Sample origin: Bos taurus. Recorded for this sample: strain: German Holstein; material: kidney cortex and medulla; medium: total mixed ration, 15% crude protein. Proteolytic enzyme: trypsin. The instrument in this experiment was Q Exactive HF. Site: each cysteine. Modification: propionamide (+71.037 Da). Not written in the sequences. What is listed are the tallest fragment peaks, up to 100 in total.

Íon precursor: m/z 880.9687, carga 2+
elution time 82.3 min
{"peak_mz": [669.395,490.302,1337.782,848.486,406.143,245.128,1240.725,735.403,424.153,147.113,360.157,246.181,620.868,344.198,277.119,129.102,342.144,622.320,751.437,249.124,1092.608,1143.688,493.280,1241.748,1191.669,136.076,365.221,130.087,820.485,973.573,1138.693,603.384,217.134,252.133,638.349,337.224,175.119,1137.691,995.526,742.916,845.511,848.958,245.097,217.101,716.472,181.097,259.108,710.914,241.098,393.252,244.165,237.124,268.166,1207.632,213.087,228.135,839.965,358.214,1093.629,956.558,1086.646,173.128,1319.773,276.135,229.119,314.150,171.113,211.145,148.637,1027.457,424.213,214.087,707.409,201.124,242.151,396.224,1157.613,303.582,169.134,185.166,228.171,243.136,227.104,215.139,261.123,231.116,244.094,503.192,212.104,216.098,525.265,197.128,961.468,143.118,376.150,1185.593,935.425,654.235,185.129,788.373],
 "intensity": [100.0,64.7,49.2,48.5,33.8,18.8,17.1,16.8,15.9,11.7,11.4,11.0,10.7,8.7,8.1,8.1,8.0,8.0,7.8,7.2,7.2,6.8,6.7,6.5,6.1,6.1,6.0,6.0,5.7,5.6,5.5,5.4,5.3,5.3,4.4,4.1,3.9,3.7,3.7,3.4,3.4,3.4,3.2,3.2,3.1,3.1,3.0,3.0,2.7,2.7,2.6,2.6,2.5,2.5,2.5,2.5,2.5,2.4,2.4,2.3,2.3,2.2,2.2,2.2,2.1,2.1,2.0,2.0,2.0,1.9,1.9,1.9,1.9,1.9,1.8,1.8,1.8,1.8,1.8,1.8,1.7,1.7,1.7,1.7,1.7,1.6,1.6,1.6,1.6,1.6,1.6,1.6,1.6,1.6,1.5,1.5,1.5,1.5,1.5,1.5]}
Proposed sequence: EFM[+15.9949]PPGLQELIPFVK, almost certain
Elemental formula: C84H129N17O22S
Intensity explained: 71%
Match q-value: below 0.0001
Measured neutral mass: 1759.923 Da
Stretches of unproven order: E1-F2
Ion assignments: 147.113 y1 | 246.181 y2 | 393.252 y3 | 490.302 y4 | 603.384 y5 | 716.472 y6 | 845.511 y7 | 973.573 y8 | 1086.646 y9 | 1143.688 y10 | 1240.725 y11 | 620.868 y11(2+) | 1337.782 y12 | 669.395 y12(2+) | 742.916 y13(2+) | 277.119 b2 | 424.153 b3 | 788.373 b7 | 129.102 y1-H2O | 130.087 y1-NH3 | 228.171 y2-H2O | 956.558 y8-NH3 | 1319.773 y12-H2O | 710.914 y13-CH4SO(2+) | 259.108 b2-H2O | 360.157 b3-CH4SO | 406.143 b3-H2O | 503.192 b4-H2O | 1027.457 b9-H2O | 1207.632 b11-CH4SO | 249.124 a2 | 143.118 internal GL-CO | 171.113 internal GL | 211.145 internal IP | 215.139 internal EL-CO | 217.101 internal M[+15.9949]P-CO | 217.134 internal PF-CO | 242.151 internal LQ | 243.136 internal EL | 245.097 internal M[+15.9949]P | 245.128 internal PF | 252.133 internal PPG | 268.166 internal PGL | 344.198 internal PFV | 358.214 internal IPF | 365.221 internal PPGL | 396.224 internal PGLQ | 493.280 internal PPGLQ | 525.265 internal PGLQE | 622.320 internal PPGLQE | 638.349 internal PGLQEL